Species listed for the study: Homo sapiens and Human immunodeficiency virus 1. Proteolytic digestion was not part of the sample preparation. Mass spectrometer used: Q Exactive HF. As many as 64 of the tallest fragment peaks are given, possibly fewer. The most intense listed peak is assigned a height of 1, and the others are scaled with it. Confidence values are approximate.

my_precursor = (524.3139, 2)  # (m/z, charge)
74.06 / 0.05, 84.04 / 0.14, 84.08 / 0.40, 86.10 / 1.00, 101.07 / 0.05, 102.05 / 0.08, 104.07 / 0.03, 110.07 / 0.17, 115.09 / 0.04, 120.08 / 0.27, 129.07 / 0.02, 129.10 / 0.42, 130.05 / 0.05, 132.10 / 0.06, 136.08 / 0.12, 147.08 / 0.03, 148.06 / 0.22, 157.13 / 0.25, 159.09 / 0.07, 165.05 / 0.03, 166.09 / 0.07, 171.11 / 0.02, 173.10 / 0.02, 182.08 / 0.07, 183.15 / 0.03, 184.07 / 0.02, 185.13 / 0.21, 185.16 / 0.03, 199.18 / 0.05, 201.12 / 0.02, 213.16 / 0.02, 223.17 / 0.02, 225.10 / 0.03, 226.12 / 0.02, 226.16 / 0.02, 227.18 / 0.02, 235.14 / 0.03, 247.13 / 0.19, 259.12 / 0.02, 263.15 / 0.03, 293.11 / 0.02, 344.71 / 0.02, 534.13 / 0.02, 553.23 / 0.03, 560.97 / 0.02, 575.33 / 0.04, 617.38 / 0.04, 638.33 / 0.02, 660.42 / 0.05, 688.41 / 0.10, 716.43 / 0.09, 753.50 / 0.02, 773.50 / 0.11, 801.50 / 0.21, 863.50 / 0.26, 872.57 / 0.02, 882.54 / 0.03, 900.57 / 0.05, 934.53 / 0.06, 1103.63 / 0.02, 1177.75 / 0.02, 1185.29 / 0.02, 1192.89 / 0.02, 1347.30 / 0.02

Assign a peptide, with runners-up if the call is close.
LAFSRLIVE
Est. probability: 99%

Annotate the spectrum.
148.06  y1
247.13  y2
716.43  y6
863.50  y7
934.53  y8
185.13  b2
575.33  b5
688.41  b6
344.71  b6^2
801.50  b7
900.57  b8
130.05  y1-18
157.13  a2
660.42  a6
773.50  a7
872.57  a8
185.16  internal IV-28
199.18  internal LI-28
213.16  internal IV
227.18  internal LI
84.04  immonium E-18
86.10  immonium L/I
102.05  immonium E
120.08  immonium F

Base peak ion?
Identity of m/z 86.10: immonium L/I - the immonium ion of leucine or isoleucine.

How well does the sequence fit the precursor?
Theory gives m/z 524.3135; the error is then +0.8 ppm.